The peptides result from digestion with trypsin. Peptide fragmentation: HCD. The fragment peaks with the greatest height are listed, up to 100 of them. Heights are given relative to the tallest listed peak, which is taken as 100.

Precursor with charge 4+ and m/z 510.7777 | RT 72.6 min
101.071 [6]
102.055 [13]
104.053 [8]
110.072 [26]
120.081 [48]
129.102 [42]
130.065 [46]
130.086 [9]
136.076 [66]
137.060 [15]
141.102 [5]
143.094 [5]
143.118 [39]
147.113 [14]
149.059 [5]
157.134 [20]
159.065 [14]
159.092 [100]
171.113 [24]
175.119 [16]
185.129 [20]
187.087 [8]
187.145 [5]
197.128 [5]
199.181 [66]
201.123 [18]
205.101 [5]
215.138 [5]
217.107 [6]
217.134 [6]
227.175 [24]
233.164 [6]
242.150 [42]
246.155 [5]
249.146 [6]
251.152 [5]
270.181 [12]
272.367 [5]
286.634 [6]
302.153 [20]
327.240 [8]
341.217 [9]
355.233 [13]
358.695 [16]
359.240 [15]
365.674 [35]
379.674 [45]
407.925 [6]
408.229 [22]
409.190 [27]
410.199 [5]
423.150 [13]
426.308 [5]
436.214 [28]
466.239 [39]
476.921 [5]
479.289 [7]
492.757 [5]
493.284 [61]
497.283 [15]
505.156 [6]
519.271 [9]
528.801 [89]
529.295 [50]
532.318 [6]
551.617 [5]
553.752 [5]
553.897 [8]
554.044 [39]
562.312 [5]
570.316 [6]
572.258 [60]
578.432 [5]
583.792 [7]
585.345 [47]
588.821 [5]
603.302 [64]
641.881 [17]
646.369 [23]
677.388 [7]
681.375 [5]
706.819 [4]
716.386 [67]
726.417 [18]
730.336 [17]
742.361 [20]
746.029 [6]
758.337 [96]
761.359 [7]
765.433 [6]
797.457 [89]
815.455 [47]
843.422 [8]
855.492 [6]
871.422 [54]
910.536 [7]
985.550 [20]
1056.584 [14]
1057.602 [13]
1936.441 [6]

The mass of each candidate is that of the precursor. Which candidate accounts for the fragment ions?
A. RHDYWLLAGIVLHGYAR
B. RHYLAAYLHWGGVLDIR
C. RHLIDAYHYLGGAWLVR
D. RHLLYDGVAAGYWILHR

A, RHDYWLLAGIVLHGYAR. The number of matched b and y ions is 24 for A, 2 for B, 2 for C and 2 for D.

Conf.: high, 99%
Ions assigned: 110.072 immonium H; 136.076 immonium Y; 143.118 internal-GI-CO; 157.134 internal-LA-CO; 159.092 immonium W; 171.113 internal-GI; 175.119 y1; 185.129 internal-LA; 199.181 internal-LL-CO; 205.101 b3++; 227.175 internal-LL; 242.150 internal-LAG; 246.155 y2; 251.152 internal-LH; 270.181 internal-GIV; 286.634 b4++; 302.153 y5++; 341.217 internal-AGIV; 355.233 internal-LLAG; 358.695 y6++; 379.674 b5++; 408.229 y7++; 409.190 b3; 436.214 b6++; 466.239 y4; 492.757 b7++; 493.284 y9++; 519.271 b8-H2O++; 528.801 y10++; 572.258 b4; 585.345 y11++; 603.302 y5; 641.881 y12++; 716.386 y6; 726.417 y13-NH3++; 758.337 b5; 815.455 y7; 843.422 a6; 871.422 b6; 985.550 y9; 1056.584 y10